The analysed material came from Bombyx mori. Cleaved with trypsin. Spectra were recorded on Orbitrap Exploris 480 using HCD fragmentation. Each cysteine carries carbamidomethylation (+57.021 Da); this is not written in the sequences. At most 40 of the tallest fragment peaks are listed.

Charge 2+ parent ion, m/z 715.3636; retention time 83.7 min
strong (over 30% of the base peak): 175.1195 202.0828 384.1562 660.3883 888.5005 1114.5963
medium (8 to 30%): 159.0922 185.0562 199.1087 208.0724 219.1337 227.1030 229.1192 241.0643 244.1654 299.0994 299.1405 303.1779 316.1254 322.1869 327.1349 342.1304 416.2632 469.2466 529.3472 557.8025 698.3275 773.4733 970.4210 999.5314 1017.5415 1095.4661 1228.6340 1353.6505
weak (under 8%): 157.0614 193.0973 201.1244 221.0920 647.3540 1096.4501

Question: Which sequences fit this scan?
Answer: SNNPEDLMLLQR
Probability correct: 0.90
Not ruled out: none close

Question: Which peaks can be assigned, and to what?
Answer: 175.1195 = y1 | 303.1779 = y2 | 416.2632 = y3 | 529.3472 = y4 | 660.3883 = y5 | 773.4733 = y6 | 888.5005 = y7 | 1017.5415 = y8 | 1114.5963 = y9 | 557.8025 = y9++ | 1228.6340 = y10 | 202.0828 = b2 | 316.1254 = b3 | 999.5314 = y8-H2O | 185.0562 = b2-NH3 | 299.0994 = b3-NH3 | 199.1087 = internal PE-CO | 201.1244 = internal DL-CO | 227.1030 = internal PE | 229.1192 = internal DL | 342.1304 = internal PED

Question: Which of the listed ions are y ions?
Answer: y1, y2, y3, y4, y5, y6, y7, y8, y9 and y10.

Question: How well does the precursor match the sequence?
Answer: The computed m/z is 715.3588; the error is therefore +6.7 ppm.